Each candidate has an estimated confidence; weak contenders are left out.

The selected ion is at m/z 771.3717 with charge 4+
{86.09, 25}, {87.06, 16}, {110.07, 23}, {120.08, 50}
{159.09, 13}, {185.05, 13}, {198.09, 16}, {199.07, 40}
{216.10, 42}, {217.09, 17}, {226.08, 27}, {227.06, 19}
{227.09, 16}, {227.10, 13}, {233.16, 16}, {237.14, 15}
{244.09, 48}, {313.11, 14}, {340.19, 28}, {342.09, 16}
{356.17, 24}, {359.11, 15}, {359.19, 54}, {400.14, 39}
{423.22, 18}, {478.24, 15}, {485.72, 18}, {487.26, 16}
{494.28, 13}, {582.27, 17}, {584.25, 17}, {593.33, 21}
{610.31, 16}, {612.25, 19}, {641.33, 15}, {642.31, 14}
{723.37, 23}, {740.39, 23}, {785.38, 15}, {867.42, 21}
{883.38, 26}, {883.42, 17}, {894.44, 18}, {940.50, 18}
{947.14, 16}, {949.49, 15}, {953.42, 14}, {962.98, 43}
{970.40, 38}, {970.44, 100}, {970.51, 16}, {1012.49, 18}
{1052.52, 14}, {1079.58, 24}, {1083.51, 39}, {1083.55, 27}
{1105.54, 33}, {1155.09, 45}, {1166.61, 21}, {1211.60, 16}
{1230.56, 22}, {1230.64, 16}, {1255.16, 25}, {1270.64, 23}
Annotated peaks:
- 86.09: immonium L/I
- 87.06: a1
- 110.07: immonium H
- 120.08: immonium F
- 159.09: immonium W
- 216.10: a2
- 226.08: b2-H2O
- 227.06: b2-NH3
- 244.09: b2
- 340.19: int(PEL)
- 342.09: b3-NH3
- 356.17: int(HAF)
- 359.19: y3
- 478.24: y4-H2O
- 485.72: y8++
- 610.31: y5
- 642.31: y16+++
- 723.37: y6
- 785.38: y13++
- 883.42: y7
- 894.44: y15++
- 947.14: y24+++
- 953.42: y8-NH3
- 962.98: y16++
- 970.44: y8
- 1012.49: y17++
- 1083.51: y9
- 1105.54: y18++
- 1155.09: y19++
- 1211.60: y20++
- 1255.16: y21++
Possible sequences: {"NEDSQSIVWVHAFPELFLSC(+57.02)LNHPDK": "99%"}
Modifications: carbamidomethylation on C20
Formula: C139H204N36O42S
Monoisotopic mass: 3081.4655 Da
Error: -2.5 ppm
Cleavages seen: 15 of 25
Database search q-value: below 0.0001
Organism: Homo sapiens
Neutral mass: 3081.458 Da

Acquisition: Organism(s): Homo sapiens. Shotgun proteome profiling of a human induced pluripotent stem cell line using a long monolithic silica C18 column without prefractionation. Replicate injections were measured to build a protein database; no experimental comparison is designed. Experimental condition: material: induced pluripotent stem cells; strain: 32R1-P32. The peptides come from proteins digested with trypsin. Data were collected on TripleTOF 5600.